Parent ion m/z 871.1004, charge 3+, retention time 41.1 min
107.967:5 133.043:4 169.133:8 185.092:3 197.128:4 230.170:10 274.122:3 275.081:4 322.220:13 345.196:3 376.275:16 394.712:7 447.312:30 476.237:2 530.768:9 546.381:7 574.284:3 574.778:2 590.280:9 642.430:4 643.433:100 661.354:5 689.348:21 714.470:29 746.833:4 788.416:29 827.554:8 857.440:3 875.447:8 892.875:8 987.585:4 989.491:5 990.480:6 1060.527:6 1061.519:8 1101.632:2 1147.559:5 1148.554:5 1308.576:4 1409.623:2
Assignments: 376.275 = y1 | 447.312 = y2 | 546.381 = y3 | 643.433 = y4 | 322.220 = y4^2 | 714.470 = y5 | 827.554 = y6 | 987.585 = y7 | 1101.632 = y8 | 345.196 = b1 | 476.237 = b2 | 590.280 = b3 | 689.348 = b4 | 788.416 = b5 | 875.447 = b6 | 990.480 = b7 | 1061.519 = b8 | 1148.554 = b9 | 1308.576 = b10 | 1409.623 = b11 | 857.440 = b6-H2O | 661.354 = a4 | 169.133 = internal-PV-CO | 197.128 = internal-PV | 274.122 = internal-C[+57.0215]L | 275.081 = internal-NC[+57.0215] | 133.043 = imm. C(cam) | 230.170 = tag ion
Best hit: [+229.1629]-DMNVVSN[+0.9840]ASC[+57.0215]TTNC[+57.0215]LAPVAK[+229.1629], probability 35%; else [+229.1629]-DMNVVSNASC[+57.0215]TTN[+0.9840]C[+57.0215]LAPVAK[+229.1629], probability 10%
Too few site-determining ions to place the modification firmly.

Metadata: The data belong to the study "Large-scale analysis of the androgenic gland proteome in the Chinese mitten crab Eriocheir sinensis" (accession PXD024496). Sample origin: Eriocheir sinensis. Proteome profiling of the androgenic gland of the Chinese mitten crab, part of a genome project that combined multiple omics to study sexual development. Androgenic gland samples from three crabs were analysed with no experimental groups. Recorded for this sample: material: androgenic gland. The digesting enzyme was trypsin. Acquisition: HCD on Q Exactive HF.